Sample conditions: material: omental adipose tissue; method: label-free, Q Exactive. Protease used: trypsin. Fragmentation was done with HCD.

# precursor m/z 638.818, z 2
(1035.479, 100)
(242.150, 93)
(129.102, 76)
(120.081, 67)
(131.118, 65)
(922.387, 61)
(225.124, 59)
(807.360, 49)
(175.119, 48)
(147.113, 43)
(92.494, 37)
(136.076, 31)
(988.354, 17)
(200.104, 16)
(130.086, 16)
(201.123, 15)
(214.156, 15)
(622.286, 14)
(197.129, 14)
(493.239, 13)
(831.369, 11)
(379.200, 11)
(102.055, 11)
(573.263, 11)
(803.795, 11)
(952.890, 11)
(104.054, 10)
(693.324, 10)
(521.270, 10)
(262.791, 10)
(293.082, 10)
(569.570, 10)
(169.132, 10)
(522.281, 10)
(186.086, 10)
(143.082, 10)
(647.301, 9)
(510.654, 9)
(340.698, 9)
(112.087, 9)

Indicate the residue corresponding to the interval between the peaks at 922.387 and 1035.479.
The distance between the peaks is 113.092, which fits the residue mass of leucine or isoleucine (L/I), 113.084.

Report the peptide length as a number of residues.
It contains 11 residues.

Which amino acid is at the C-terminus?
That is lysine (K).

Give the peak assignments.
y1 147.113; y3 379.200; y4 493.239; y5 622.286; y6 693.324; y7 807.360; y8 922.387; y9 1035.479; b2 242.150; y1-H2O 129.102; y1-NH3 130.086; y10-H2O 2+ 573.263; b2-NH3 225.124; a2 214.156; internal NA 186.086; immonium E 102.055; immonium M 104.054

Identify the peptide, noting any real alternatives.
* IQIN[+0.9840]NAENTMK (90%)

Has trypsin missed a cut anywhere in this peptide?
No, none.